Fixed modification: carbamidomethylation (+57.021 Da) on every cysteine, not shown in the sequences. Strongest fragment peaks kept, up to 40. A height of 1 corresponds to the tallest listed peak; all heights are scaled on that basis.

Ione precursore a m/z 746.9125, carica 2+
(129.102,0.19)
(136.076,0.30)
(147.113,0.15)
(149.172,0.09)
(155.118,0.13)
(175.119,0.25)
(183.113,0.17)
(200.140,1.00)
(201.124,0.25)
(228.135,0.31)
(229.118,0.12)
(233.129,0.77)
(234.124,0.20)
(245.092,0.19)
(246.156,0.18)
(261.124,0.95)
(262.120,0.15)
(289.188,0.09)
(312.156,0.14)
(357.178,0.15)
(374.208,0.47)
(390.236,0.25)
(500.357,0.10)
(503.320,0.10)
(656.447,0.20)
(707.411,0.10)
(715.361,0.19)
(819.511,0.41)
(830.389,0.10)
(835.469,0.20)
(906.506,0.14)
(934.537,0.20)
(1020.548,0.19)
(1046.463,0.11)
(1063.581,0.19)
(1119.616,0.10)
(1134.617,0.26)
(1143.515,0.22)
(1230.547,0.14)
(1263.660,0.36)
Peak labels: 147.113 -> y1+ +K, 289.188 -> y3+ +AA, 390.236 -> y4+ +T, 503.320 -> y5+ +I, 707.411 -> y7+ +GF, 835.469 -> y9+ +GA, 906.506 -> y10+ +A, 1020.548 -> y11+ +N, 1119.616 -> y12+ +V, 261.124 -> b2+ +PY, 374.208 -> b3+ +L, 129.102 -> y1-H2O+, 200.140 -> y2-H2O+, 201.124 -> y2-NH3+, 233.129 -> a2+, 136.076 -> imm. Y
Candidates, best first:
1) PYLVNAGAGFITAAK: confident
Modified residues: none | Molecular formula: C70H109N17O19 | Backbone bonds with an ion: 10 of 14 | Organism: Fusobacterium nucleatum | Peptide ends: one end was not made by the enzyme | Order taken from the database: P1-Y2, G7-A8, G9-F10

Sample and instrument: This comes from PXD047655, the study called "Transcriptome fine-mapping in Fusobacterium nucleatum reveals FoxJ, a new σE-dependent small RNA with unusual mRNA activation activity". The biological material was derived from Fusobacterium nucleatum subsp. nucleatum ATCC 23726. Recorded for this sample: strain: ATCC 23726; material: cells; genome: NZ_CP028109.1. Protease: trypsin. The fragmentation method was HCD, and the measurements were made on Orbitrap Fusion.